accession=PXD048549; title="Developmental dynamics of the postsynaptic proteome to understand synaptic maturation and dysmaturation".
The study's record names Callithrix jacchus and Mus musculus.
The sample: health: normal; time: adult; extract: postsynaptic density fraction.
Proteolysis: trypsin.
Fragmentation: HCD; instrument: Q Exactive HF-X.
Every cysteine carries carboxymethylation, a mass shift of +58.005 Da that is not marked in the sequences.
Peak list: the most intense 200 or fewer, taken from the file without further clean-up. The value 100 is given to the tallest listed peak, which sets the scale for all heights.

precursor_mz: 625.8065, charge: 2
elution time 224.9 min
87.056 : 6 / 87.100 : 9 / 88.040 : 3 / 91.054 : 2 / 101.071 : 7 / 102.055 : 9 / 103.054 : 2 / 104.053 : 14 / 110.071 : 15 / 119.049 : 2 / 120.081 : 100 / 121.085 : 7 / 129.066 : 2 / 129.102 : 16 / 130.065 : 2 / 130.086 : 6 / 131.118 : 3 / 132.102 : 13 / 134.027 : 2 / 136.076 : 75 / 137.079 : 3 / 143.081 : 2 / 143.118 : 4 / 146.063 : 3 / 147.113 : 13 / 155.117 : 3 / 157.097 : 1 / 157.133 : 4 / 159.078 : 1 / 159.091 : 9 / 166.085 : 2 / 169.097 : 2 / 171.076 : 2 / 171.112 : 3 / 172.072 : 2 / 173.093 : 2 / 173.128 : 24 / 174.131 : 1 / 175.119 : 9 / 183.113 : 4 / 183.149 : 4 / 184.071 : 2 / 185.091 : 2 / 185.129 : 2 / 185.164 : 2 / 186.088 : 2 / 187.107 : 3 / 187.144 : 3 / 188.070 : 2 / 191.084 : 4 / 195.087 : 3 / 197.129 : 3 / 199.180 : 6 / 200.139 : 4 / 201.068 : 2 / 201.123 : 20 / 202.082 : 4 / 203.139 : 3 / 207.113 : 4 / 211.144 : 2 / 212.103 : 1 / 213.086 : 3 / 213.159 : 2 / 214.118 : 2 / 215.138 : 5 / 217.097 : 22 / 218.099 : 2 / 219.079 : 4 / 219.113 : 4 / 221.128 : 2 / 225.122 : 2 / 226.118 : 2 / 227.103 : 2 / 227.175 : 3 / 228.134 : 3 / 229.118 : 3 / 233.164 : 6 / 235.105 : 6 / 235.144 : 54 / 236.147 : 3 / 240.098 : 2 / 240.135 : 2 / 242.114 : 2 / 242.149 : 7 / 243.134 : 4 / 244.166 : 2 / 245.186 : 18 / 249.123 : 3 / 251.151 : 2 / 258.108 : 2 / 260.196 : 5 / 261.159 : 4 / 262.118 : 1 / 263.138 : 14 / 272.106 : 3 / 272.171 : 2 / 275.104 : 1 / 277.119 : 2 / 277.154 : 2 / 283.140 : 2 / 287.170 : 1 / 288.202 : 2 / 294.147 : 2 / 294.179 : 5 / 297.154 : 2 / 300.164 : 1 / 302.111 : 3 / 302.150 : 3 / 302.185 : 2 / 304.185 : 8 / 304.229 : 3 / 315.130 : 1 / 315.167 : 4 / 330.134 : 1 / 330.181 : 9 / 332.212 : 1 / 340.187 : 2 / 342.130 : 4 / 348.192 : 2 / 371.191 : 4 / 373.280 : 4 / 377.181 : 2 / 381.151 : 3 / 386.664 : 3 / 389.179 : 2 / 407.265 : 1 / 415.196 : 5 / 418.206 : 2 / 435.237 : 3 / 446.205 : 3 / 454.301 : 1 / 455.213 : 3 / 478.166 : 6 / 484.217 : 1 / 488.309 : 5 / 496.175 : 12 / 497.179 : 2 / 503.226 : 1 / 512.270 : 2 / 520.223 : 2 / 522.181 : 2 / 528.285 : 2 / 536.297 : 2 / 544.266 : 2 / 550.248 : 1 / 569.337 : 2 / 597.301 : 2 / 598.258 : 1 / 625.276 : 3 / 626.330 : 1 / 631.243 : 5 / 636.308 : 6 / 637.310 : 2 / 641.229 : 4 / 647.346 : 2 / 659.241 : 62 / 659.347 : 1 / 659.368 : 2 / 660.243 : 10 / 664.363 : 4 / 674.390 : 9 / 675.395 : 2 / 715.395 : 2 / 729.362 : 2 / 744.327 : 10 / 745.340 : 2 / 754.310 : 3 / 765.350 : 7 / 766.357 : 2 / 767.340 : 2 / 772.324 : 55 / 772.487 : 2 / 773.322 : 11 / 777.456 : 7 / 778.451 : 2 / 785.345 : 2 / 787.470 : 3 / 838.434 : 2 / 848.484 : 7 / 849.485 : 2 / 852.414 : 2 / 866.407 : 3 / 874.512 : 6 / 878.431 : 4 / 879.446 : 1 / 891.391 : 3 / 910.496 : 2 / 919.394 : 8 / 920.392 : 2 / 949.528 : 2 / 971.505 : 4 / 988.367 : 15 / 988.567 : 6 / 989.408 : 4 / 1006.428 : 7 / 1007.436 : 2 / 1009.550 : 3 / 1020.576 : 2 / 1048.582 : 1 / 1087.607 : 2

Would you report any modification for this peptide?
Negative.

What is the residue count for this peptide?
Its length is 11 residues.

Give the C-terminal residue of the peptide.
Leucine or isoleucine [L/I].

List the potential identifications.
1. HGGEDYIFSLL (confidence 99%)

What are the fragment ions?
132.102: y1
245.186: y2
195.087: b2
381.151: b4
496.175: b5
659.241: b6
772.324: b7
386.664: b7++
919.394: b8
1006.428: b9
227.175: y2-H2O
478.166: b5-H2O
641.229: b6-H2O
754.310: b7-H2O
631.243: a6
744.327: a7
173.128: SL-CO internal
183.113: SL-H2O internal
201.123: SL internal
233.164: IF-CO internal
261.159: IF internal
277.154: YI internal
330.181: IFS-H2O internal
348.192: IFS internal
88.040: D immonium
102.055: E immonium
110.071: H immonium
120.081: F immonium
136.076: Y immonium
121.085: F immonium M+1
137.079: Y immonium M+1
174.131: SL-CO internal M+1
497.179: b5 M+1
660.243: b6 M+1
773.322: b7 M+1
920.392: b8 M+1
1007.436: b9 M+1